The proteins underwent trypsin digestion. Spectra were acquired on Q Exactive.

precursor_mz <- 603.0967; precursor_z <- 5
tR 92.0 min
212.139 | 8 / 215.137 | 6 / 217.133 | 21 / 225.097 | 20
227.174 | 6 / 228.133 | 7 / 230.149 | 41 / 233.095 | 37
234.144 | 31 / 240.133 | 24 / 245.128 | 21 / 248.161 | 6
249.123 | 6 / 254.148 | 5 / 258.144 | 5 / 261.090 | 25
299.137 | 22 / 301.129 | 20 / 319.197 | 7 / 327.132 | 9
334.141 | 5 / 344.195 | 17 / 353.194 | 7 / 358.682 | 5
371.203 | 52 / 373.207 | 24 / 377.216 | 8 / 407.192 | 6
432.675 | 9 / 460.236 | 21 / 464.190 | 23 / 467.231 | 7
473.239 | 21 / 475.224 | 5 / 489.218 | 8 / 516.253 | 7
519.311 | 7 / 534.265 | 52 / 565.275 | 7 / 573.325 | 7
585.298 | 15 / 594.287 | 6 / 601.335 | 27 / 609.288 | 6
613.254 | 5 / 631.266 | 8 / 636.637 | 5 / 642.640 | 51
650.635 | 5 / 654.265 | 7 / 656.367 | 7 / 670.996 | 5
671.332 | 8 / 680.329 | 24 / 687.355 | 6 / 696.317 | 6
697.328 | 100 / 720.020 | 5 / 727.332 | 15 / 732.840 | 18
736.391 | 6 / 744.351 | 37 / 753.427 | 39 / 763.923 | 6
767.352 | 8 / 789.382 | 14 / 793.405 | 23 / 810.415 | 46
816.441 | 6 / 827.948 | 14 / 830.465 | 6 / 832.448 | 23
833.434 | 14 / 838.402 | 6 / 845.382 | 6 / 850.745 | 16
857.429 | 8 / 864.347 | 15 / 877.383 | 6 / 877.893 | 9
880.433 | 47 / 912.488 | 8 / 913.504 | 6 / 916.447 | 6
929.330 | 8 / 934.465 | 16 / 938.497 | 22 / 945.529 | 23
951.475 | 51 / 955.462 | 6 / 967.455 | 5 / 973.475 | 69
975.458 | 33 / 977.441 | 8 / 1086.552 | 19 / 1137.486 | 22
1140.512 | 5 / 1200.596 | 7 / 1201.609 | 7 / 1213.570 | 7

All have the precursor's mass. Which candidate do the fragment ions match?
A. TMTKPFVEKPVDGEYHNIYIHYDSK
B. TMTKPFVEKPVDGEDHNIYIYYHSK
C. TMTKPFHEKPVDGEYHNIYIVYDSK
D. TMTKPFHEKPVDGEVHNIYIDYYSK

TMTKPFVEKPVDGEDHNIYIYYHSK (B). In terms of matched b and y ions, the counts are 9 for A, 18 for B, 5 for C and 5 for D.

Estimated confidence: 0.99
Fragment assignments:
- 233.095: b2+
- 234.144: y2+
- 334.141: b3+
- 344.195: internal PFV
- 353.194: y3-H2O+
- 371.203: y3+
- 464.190: internal YYH
- 473.239: internal PFVE
- 516.253: y4-H2O+
- 534.265: y4+
- 601.335: internal PFVEK
- 642.640: b17+++
- 650.635: y16+++
- 680.329: b18+++
- 687.355: b12++
- 697.328: y5+
- 810.415: y6+
- 850.745: y21+++
- 877.383: y14++
- 916.447: b8-H2O+
- 934.465: b8+
- 955.462: y7-H2O+
- 973.475: y7+
- 975.458: y16++
- 1086.552: y8+
- 1200.596: y9+
- 1201.609: y9+ 13C